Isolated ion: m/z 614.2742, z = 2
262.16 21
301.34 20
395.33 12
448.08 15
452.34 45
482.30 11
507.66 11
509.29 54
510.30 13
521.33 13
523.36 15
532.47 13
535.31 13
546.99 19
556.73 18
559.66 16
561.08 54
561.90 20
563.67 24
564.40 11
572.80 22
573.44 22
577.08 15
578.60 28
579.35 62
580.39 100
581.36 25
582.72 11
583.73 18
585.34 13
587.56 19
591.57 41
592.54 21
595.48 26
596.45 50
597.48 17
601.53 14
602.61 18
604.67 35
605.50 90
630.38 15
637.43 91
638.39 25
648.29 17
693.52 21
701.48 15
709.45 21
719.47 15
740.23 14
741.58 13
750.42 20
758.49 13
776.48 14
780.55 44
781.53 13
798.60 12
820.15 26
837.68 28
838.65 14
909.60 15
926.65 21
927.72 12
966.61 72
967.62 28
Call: TC[Carbamidomethyl]E[Carbamidomethyl]SLGAGGYR (0.70)
Explained peaks:
580.39  y6
605.50  prec-H2O 2+
966.61  y9
452.34  y4
780.55  y8
967.62  y9 M+1
581.36  y6 M+1
262.16  b2
693.52  y7
648.29  b5
448.08  b3
630.38  b5-H2O
523.36  y5
776.48  b7
758.49  b7-H2O
535.31  b4
781.53  y8 M+1
395.33  y3

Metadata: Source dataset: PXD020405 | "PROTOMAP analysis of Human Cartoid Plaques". The sample was obtained from Homo sapiens. Recorded for this sample: material: carotid atherosclerotic plaque tissue; clinical group: carotid atherosclerosis; method: SDS-PAGE in-gel tryptic digest, label-free LC-MS/MS; fraction: gel band 1. Peptides were generated by digestion with trypsin. Precursors were fragmented using CID. Expect fragment mass errors of up to 0.5 m/z.